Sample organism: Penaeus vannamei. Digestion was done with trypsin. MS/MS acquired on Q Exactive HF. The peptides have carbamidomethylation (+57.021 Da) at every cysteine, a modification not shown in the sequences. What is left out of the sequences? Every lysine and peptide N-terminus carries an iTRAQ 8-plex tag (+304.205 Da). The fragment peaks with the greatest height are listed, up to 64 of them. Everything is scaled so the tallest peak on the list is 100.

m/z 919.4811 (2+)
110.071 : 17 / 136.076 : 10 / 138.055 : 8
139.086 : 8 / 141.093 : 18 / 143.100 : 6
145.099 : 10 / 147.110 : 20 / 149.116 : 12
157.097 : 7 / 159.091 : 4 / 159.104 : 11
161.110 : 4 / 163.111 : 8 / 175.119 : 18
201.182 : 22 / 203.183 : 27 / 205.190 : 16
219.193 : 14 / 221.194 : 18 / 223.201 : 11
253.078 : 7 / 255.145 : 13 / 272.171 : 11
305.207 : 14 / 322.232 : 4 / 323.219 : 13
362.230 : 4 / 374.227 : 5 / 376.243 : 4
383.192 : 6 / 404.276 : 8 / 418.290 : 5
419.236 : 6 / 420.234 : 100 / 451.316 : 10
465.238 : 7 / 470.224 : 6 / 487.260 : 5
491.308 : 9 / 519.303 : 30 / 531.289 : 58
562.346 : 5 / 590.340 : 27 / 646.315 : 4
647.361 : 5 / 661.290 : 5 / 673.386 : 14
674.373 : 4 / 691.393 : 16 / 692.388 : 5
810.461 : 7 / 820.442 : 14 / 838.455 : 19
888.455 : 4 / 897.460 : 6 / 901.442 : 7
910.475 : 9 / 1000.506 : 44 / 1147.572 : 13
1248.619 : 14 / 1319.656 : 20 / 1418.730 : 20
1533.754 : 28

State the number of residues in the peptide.
Peptide length = 15 residues.

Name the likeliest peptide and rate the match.
DVATFPGTVDASTPR, firm

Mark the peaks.
175.119 (y1), 255.145 (y2-NH3), 272.171 (y2), 420.234 (b1), 470.224 (internal PGTVD), 491.308 (a2), 519.303 (b2), 531.289 (y5), 562.346 (a3), 590.340 (b3), 646.315 (y6), 673.386 (b4-H2O), 691.393 (b4), 810.461 (a5), 820.442 (b5-H2O), 838.455 (b5), 910.475 (precursor-H2O^2+), 1000.506 (y10), 1147.572 (y11), 1248.619 (y12), 1319.656 (y13), 1418.730 (y14)

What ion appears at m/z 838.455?
At m/z 838.455 the ion is b5, which denotes the first 5 residues (DVATF), charge 1+.

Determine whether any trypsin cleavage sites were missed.
Zero missed sites.

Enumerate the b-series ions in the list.
b1, b2, b3, b4 and b5.